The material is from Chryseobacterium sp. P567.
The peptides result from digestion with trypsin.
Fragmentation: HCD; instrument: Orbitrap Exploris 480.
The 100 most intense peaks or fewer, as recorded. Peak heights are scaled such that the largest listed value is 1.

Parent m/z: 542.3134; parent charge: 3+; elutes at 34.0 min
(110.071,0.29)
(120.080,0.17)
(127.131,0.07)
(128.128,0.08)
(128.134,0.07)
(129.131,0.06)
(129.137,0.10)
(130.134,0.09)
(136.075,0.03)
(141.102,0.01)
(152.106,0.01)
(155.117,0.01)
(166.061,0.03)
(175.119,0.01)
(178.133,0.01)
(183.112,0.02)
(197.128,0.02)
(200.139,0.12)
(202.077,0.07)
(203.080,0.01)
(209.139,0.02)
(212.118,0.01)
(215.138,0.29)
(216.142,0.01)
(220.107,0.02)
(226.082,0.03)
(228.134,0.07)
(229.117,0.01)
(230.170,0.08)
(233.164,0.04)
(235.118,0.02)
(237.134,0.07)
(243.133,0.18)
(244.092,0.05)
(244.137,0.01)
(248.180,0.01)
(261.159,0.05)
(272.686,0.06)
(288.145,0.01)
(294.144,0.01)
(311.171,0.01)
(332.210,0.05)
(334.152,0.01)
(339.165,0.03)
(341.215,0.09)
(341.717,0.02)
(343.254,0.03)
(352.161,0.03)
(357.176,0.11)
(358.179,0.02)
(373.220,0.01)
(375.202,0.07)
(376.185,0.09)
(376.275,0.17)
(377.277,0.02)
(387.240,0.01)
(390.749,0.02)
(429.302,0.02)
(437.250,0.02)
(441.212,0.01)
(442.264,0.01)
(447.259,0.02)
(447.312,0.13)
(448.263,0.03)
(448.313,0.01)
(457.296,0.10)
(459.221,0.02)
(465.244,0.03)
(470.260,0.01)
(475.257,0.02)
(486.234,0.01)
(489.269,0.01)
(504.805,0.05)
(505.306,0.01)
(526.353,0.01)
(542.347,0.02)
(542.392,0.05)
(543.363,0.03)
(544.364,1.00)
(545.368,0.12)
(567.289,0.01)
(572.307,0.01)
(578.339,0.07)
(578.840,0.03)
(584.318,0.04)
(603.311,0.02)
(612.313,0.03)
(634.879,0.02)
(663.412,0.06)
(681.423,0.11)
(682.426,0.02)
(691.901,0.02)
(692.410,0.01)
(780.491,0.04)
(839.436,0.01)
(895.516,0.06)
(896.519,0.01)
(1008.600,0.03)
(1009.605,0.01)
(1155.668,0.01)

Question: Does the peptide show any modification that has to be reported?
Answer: Yes, the peptide carries a TMT 6/10/11-plex tag on K12.

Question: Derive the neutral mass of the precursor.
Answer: The expression (m/z − 1.00728) × 3 evaluates to 1623.918 Da.

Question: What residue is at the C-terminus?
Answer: Residue: lysine (K).

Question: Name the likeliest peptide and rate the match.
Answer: LENLFLDVHPAK[+229.1629]
Posterior probability: 99%

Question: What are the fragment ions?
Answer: 544.364 y(3), 215.138 a(2), 110.071 imm H, 243.133 b(2), 120.080 imm F, 376.275 y(1), 447.312 y(2), 200.139 int NL-CO, 545.368 y(3) isotope, 681.423 y(4), 357.176 b(3), 129.137 reporter ion, 341.215 y(4) 2+, 376.185 int FLD, 130.134 reporter ion, 230.170 intact tag, 128.128 reporter ion, 237.134 int VH, 128.134 reporter ion, 127.131 reporter ion, 228.134 int NL, 375.202 int NLF, 578.339 y(8) 2+, 272.686 y(3) 2+, 129.131 reporter ion, 663.412 y(4)-H2O, 895.516 y(6), 244.092 int EN, 504.805 y(7) 2+, 261.159 int LF, 233.164 int LF-CO, 780.491 y(5), 226.082 int EN-H2O, 352.161 int DVH, 448.263 y(6) 2+, 339.165 b(3)-H2O, 1008.600 y(7), 578.840 y(8) 2+ isotope, 465.244 int LDVH, 691.901 y(10) 2+, 235.118 int HP, 358.179 b(3) isotope, 390.749 y(5) 2+, 209.139 int VH-CO, 634.879 y(9) 2+, 341.717 y(4) 2+ isotope, 475.257 int FLDV, 682.426 y(4) isotope, 429.302 y(2)-H2O, 377.277 y(1) isotope, 216.142 a(2) isotope, 526.353 y(3)-H2O, 489.269 int LFLD, 896.519 y(6) isotope, 505.306 y(7) 2+ isotope, 448.313 y(2) isotope, 1009.605 y(7) isotope, 442.264 a(4), 244.137 b(2) isotope, 1155.668 y(8), 229.117 int LD, 470.260 b(4)

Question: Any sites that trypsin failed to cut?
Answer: It has none.